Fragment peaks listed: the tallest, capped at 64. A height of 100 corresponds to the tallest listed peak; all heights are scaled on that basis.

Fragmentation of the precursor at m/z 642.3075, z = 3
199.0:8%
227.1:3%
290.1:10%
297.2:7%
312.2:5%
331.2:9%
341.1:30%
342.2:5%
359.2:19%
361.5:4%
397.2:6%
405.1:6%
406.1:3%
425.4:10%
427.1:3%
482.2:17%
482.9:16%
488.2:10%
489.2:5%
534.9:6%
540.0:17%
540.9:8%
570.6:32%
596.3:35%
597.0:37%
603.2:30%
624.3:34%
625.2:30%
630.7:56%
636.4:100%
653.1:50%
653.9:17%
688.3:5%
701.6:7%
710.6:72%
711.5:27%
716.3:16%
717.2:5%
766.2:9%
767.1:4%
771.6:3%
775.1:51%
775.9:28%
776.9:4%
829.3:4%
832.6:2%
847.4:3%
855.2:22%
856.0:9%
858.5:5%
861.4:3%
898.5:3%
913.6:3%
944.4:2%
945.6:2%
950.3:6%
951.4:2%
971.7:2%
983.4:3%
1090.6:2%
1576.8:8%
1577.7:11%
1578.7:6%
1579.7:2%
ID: ESC[Carbamidomethyl]EDILDLKEFDRR
Conf.: 99%
Modified residues: carbamidomethylation on C3
Calculated mass: 1923.8996 Da
Precursor error: +0.5 ppm
Bonds covered: 9 of 14
From protein: Regulator of Ty1 transposition protein 102 (RTT102, P53330)
Location: 76-90
Protein's organism: Saccharomyces cerevisiae
Order not fixed by the main ion series: D8-E11, F12-D13
Annotation: precursor-H2O 3+ (636.4) | y11 2+ (710.6) | y12 2+ (775.1) | y10 2+ (653.1) | y9 2+ (596.3) | y13 3+ (570.6) | b5-H2O (603.2) | y13 2+ (855.2) | b3-H2O (359.2) | y8 2+ (540.0) | b6-H2O (716.3) | b13-NH3 (1577.7) | b4-H2O (488.2) | y2 (331.2) | y12-H2O 2+ or y12-NH3 2+ (766.2) | b13-H2O (1576.8) | b2-H2O (199.0) | y4 2+ (297.2) | y11-H2O 2+ (701.6) | b13-NH3 isotope (1578.7) | b6-H2O isotope (717.2) | b7-H2O (829.3) | y14 2+ (898.5) | b7 (847.4) | y6-H2O (832.6) | b8-H2O (944.4)

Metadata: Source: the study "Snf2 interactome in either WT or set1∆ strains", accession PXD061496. The sample under study is from Saccharomyces cerevisiae. Conditions of this sample: material: Snf2-GFP affinity purification; extract: GFP nanobody pull-down, in-gel trypsin digest. The peptides come from proteins digested with trypsin. The instrument used was Orbitrap Fusion. Fragment m/z values are accurate only to about 0.5.